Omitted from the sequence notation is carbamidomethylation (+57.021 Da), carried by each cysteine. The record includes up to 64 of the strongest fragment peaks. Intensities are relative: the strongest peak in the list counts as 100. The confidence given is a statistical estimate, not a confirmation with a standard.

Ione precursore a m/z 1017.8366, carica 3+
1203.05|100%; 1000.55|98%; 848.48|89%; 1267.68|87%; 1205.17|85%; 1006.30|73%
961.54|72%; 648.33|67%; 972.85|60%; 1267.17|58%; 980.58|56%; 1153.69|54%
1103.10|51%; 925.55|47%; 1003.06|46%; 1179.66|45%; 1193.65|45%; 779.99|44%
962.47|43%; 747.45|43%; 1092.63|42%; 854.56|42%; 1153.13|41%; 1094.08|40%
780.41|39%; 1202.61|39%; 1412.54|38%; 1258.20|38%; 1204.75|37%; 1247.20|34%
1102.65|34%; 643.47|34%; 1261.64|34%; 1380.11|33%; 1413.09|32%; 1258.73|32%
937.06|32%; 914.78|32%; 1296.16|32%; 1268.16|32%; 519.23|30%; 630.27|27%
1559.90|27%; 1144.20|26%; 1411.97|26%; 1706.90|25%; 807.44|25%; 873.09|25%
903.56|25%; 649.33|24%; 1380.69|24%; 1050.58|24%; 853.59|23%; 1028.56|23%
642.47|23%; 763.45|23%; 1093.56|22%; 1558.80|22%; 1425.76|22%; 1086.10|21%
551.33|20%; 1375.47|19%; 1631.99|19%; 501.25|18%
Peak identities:
501.25	b4-NH3 or y5-H2O
519.23	y5
630.27	y6-H2O
648.33	y6
649.33	y6 isotope
747.45	y7
807.44	b14-H2O^2+
848.48	y8
873.09	b15^2+
937.06	b16^2+
961.54	y9
962.47	y9 isotope
980.58	b17^2+
1092.63	y10
1093.56	y10 isotope
1102.65	b19^2+
1144.20	b20-H2O^2+
1153.13	b20^2+
1153.69	y21^2+
1179.66	y11
1203.05	b21^2+
1267.17	b22^2+
1380.69	y25^2+
1631.99	b14
Suggested sequence: YQPQ[Deamidated]LDALRETVESLQSMLTVEGGTER (confidence 0.50); alternatively YQ[Deamidated]PQLDALRETVESLQSMLTVEGGTER (confidence 0.40)
These differ only in where the modification sits.
Protein: Uncharacterized protein (BAE27_08040, A0A1E7YMT1)
Protein's organism: Acidithiobacillus caldus
Observed mass: 3050.488 Da

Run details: The sample derives from Acidithiobacillus caldus. Sample details: material: planktonic cells. Cleaved with trypsin. Data acquired on LTQ Orbitrap Elite. Fragment masses are of low resolution, good to about 0.5 m/z.